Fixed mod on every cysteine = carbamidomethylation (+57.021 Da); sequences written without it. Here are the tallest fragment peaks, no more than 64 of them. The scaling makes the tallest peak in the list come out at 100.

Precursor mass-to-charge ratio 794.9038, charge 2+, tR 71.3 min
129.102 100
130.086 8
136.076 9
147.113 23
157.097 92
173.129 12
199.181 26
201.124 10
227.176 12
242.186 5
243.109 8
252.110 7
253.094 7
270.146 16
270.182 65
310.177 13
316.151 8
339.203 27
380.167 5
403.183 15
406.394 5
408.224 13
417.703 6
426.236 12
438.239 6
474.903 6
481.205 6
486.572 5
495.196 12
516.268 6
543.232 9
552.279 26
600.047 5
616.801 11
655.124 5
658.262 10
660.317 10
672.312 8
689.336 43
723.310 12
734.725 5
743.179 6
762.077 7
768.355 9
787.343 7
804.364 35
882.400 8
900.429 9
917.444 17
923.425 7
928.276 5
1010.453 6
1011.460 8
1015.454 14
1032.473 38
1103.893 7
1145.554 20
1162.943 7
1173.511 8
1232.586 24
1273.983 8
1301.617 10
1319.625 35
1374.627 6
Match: [Carbamyl]-LLSSLDIDHNQYK (prob. 99%)
Elemental formula: C69H109N19O24 | Monoisotopic mass: 1587.7893 Da | Precursor mass error: +2.4 ppm | Precursor neutral mass: 1587.793 Da | Order taken from the database: none
Fragment assignments: 129.102 a(1), 157.097 b(1), 270.182 b(2), 689.336 y(5), 1032.473 y(8), 804.364 y(6), 1319.625 y(11), 339.203 b(3)-H2O, 552.279 y(4), 1232.586 y(10), 147.113 y(1), 1145.554 y(9), 917.444 y(7), 403.183 internal-SSLD, 1015.454 y(8)-NH3, 310.177 y(2), 173.129 internal-LS-CO, 426.236 b(4)-H2O, 495.196 internal-DHNQ, 616.801 y(10)(2+), 1301.617 y(11)-H2O, 201.124 internal-LS, 660.317 y(11)(2+), 136.076 Imm-Y, 543.232 internal-HNQY, 900.429 y(7)-NH3, 130.086 y(1)-NH3, 672.312 y(5)-NH3, 316.151 internal-SLD, 243.109 internal-NQ, 787.343 y(6)-NH3, 252.110 internal-HN, 253.094 internal-DH, 438.239 y(3), 481.205 internal-DIDH, 242.186 a(2), 380.167 internal-HNQ

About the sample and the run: The sample was prepared from Homo sapiens. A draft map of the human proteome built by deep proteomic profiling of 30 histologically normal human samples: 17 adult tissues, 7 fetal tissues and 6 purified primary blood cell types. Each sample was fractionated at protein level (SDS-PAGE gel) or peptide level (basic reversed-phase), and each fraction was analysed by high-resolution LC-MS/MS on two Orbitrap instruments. The sample: clinical group: histologically normal; time: adult; material: heart; extract: basic reversed-phase peptide fractionation; method: basic reversed-phase fractionation, LTQ Orbitrap Elite; fraction: 18. The proteins had been digested by trypsin. MS2 fragmentation method: HCD.